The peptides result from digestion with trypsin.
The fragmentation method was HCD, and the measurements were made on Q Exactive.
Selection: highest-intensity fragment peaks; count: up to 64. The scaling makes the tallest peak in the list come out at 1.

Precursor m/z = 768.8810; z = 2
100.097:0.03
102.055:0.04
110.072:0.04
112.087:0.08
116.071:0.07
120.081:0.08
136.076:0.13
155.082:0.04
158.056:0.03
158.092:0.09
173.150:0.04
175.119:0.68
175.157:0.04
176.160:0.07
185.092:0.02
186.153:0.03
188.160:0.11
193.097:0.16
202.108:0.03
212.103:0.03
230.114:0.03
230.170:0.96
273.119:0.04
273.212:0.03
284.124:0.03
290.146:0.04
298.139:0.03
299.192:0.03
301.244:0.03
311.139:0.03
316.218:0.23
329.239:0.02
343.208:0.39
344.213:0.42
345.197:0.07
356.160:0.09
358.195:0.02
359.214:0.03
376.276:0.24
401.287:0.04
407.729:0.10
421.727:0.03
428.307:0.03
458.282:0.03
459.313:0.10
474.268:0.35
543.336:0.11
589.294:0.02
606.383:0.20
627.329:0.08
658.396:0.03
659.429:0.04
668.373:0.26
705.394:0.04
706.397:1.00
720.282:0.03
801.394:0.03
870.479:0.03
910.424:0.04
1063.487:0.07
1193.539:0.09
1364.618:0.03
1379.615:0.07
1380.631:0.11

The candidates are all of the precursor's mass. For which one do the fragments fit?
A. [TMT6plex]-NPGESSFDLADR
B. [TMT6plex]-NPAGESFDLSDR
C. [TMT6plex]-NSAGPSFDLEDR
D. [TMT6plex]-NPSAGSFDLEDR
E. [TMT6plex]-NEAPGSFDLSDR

A, which is [TMT6plex]-NPGESSFDLADR. Matched b and y ions stand at 10 for A, 4 for B, 4 for C, 4 for D and 4 for E.

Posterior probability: 99%
What each peak is: cleaved tag (230.170); y_1 (175.119); b_1 (344.213); y_4 (474.268); a_1 (316.218); y_1-NH3 (158.092); y_11 (1193.539); b_4 (627.329); immonium R-NH3 (112.087); immonium F (120.081); b_8 (1063.487); immonium E (102.055); y_8 (910.424); y_2 (290.146); y_2-NH3 (273.119); b_6 (801.394); int PGE (284.124); y_5 (589.294)